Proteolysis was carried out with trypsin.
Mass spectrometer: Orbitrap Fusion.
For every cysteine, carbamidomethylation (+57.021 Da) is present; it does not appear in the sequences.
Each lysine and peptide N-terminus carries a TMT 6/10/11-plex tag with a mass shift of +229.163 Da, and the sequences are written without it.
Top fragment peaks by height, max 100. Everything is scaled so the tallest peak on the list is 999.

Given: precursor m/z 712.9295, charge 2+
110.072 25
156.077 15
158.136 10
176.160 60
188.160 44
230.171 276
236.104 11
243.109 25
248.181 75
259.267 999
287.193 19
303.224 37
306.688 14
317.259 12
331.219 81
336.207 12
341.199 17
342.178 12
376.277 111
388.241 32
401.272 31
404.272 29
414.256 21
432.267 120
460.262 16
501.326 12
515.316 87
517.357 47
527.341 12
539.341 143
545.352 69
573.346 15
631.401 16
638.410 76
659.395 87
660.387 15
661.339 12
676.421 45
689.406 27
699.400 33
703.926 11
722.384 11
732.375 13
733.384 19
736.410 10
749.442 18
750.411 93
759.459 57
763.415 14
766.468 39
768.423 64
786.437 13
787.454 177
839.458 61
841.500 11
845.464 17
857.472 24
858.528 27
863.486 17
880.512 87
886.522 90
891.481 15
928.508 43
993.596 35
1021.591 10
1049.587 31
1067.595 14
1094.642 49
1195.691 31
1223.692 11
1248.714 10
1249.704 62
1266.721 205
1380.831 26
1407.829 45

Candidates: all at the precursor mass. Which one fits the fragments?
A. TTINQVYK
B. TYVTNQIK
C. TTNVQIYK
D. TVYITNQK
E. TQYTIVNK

A
The number of matched b and y ions is 14 for A, 4 for B, 8 for C, 4 for D and 4 for E.

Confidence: 99%
Annotation: 376.277 -> y1, 539.341 -> y2, 638.410 -> y3, 766.468 -> y4, 880.512 -> y5, 993.596 -> y6, 1094.642 -> y7, 331.219 -> b1, 432.267 -> b2, 545.352 -> b3, 659.395 -> b4, 787.454 -> b5, 886.522 -> b6, 1049.587 -> b7, 749.442 -> y4-17, 863.486 -> y5-17, 414.256 -> b2-18, 527.341 -> b3-18, 303.224 -> a1, 404.272 -> a2, 517.357 -> a3, 631.401 -> a4, 759.459 -> a5, 858.528 -> a6, 1021.591 -> a7, 703.926 -> p-18^2+, 342.178 -> internal NQV, 230.171 -> intact tag